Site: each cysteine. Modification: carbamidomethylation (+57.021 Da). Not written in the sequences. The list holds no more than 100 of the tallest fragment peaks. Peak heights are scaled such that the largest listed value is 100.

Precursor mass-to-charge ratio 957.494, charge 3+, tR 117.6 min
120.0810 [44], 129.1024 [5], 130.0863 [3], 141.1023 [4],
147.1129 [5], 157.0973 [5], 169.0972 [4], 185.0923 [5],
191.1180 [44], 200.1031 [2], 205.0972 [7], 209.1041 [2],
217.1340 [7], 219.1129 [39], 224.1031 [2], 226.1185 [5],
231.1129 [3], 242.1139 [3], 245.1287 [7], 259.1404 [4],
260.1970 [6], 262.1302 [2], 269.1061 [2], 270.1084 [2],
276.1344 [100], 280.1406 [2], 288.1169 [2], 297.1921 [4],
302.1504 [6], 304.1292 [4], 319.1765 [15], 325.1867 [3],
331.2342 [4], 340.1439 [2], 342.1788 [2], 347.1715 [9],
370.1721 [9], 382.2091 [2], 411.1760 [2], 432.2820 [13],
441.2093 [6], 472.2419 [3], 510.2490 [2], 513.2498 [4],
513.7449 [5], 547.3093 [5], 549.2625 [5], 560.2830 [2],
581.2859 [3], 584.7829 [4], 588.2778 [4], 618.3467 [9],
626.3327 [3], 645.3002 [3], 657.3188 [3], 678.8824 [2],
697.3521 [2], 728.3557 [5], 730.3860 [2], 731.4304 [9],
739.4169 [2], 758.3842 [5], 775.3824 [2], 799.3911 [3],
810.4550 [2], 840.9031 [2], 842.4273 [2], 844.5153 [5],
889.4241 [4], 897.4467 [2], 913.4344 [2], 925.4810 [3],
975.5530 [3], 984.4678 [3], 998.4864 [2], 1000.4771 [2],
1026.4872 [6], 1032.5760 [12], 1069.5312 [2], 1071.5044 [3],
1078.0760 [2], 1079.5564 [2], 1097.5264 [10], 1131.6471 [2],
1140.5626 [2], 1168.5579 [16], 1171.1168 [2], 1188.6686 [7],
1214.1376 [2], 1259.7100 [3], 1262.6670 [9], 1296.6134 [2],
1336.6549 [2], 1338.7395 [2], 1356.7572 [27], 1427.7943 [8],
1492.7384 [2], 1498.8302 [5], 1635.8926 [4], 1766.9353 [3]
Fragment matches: -
Possible peptides: unassigned

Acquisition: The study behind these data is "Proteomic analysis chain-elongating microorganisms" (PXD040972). Experimental condition: organism: Clostridium kluyveri-dominated enrichment culture; material: cell pellet; medium: mineral medium. Digest: trypsin. MS2 spectra: HCD, acquired on Q Exactive.